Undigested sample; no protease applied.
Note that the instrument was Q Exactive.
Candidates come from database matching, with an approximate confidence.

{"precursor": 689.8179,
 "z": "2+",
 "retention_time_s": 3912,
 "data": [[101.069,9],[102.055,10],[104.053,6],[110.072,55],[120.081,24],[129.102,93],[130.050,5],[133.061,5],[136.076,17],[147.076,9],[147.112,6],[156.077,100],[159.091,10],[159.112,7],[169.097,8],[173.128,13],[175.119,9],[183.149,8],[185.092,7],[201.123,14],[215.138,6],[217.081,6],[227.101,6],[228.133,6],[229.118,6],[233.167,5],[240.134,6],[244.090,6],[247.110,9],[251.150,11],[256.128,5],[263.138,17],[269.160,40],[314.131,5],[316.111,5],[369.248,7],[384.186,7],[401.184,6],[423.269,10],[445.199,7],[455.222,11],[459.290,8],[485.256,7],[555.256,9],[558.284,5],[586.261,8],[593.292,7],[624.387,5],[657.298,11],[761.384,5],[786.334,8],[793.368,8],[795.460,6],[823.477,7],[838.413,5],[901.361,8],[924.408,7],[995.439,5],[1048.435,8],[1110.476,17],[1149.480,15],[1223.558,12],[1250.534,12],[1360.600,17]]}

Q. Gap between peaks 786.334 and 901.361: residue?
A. Taking the difference yields 115.027, in agreement with aspartate (D), residue mass 115.027.

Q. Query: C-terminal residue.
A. Histidine, written H.

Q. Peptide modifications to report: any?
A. Negative.

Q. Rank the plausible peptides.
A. KTTFDEAMADLH
Certainty: 99%

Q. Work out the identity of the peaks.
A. E immonium at 102.06, M immonium at 104.05, H immonium at 110.07, F immonium at 120.08, y1 at 156.08, internal DL-CO at 201.12, internal DL at 229.12, y2-H2O at 251.15, y2 at 269.16, internal DEA at 316.11, y3 at 384.19, y4 at 455.22, y5 at 586.26, b5 at 593.29, y6 at 657.30, y7 at 786.33, b7 at 793.37, y8 at 901.36, b8 at 924.41, b9 at 995.44, y9 at 1048.44, b10 at 1110.48, y10 at 1149.48, b11 at 1223.56, y11 at 1250.53

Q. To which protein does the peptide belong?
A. 14-3-3 protein sigma (Sfn, O70456), residues 195 to 206.

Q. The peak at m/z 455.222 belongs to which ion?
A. The peak at m/z 455.222 is assigned to y4, which represents the last 4 residues (ADLH), charge 1+.

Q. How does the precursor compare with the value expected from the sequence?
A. The computed m/z is 689.8190; the error is therefore -1.6 ppm.